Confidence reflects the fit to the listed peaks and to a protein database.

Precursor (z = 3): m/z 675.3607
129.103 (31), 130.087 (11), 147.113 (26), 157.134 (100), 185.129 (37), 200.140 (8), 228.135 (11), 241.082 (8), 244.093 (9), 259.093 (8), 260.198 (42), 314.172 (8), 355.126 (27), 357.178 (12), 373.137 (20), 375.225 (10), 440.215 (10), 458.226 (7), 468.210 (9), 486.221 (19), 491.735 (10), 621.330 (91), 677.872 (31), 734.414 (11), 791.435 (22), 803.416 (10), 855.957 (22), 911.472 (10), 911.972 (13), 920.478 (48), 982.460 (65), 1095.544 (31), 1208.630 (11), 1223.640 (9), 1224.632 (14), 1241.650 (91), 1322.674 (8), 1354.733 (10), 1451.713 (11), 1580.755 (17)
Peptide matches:
#1 AIEQ[Deamidated]NLIPNRAPTTEDLK (0.70)
#2 AIEQN[Deamidated]LIPNRAPTTEDLK (0.25)
The fragments leave the site open.
Precursor neutral mass: 2023.060 Da
Explained peaks (best match):
a2+ 157.134
y11+ 1241.650
y11++ 621.330
y16++ 920.478
y2+ 260.198
b2+ 185.129
y1-H2O+ 129.103
y12++ 677.872
int(EQ[Deamidated]N-H2O) 355.126
y1+ 147.113
y14++ 791.435
y15++ 855.957
int(EQ[Deamidated]N) 373.137
int(IEQ[Deamidated]N) 486.221
y11-NH3+ 1224.632
y16-NH3++ 911.972
int(Q[Deamidated]NL) 357.178
y13++ 734.414
int(NL) 228.135
y1-NH3+ 130.087
y7+ 803.416
y12+ 1354.733
y3+ 375.225
y16-H2O++ 911.472
int(Q[Deamidated]N) 244.093
y11-H2O+ 1223.640
int(EQ[Deamidated]) 259.093
int(NL-CO) 200.140
int(EQ[Deamidated]-H2O) 241.082
b3+ 314.172

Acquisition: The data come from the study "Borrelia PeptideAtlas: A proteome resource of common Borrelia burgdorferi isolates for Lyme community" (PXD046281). Source organism: Borreliella burgdorferi. Sample conditions: run type: fraction series; strain: B31-5A4; extract: total proteome, high pH reversed-phase fractionation; fraction: fraction 13.